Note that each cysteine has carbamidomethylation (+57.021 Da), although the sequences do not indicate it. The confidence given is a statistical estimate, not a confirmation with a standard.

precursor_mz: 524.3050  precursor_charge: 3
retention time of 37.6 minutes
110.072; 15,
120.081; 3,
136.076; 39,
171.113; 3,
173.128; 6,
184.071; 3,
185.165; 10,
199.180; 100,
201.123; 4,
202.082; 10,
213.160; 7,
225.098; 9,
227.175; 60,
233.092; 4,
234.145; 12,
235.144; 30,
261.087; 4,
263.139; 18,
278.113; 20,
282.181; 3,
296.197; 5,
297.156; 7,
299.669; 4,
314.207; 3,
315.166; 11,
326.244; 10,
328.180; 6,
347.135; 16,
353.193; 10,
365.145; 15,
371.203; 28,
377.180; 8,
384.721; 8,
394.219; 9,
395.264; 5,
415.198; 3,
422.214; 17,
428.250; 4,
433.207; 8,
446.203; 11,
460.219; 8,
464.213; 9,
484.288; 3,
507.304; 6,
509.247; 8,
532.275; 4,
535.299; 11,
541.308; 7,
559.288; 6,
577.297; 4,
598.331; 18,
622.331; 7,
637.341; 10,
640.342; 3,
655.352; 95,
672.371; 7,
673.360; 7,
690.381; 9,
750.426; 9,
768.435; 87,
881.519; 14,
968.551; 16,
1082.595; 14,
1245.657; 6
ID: LLVYNSILGGGLHSK
Probability correct: 99%
Modified residues: none | Calculated monoisotopic mass: 1569.8879 Da | Error: +3.4 ppm | Explained intensity: 86% | Organism: Acetivibrio thermocellus | Precursor neutral mass: 1569.893 Da
Annotated peaks: immonium H = 110.072 | immonium Y = 136.076 | internal LG = 171.113 | internal SI-CO = 173.128 | internal NS-H2O = 184.071 | internal LV-CO = 185.165 | a2+ = 199.180 | internal SI = 201.123 | internal NS = 202.082 | internal LV = 213.160 | internal HS = 225.098 | b2+ = 227.175 | y2+ = 234.145 | internal VY-CO = 235.144 | internal VY = 263.139 | internal YN = 278.113 | internal SIL-H2O = 296.197 | internal NSI-H2O = 297.156 | y6++ = 299.669 | internal SIL = 314.207 | internal NSI = 315.166 | b3+ = 326.244 | y7++ = 328.180 | internal YNS-H2O = 347.135 | y3-H2O+ = 353.193 | internal YNS = 365.145 | y3+ = 371.203 | internal VYN = 377.180 | y8++ = 384.721 | internal NSIL = 428.250 | internal VYNS = 464.213 | y4+ = 484.288 | y5+ = 541.308 | y6+ = 598.331 | y7-H2O+ = 637.341 | y7+ = 655.352 | b6-H2O+ = 672.371 | b6-NH3+ = 673.360 | b6+ = 690.381 | y8-H2O+ = 750.426 | y8+ = 768.435 | y9+ = 881.519 | y10+ = 968.551 | y11+ = 1082.595 | y12+ = 1245.657

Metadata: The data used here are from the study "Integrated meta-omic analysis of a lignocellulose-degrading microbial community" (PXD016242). Digestion of the proteins employed trypsin. Fragment spectra were generated by HCD and measured on Q Exactive.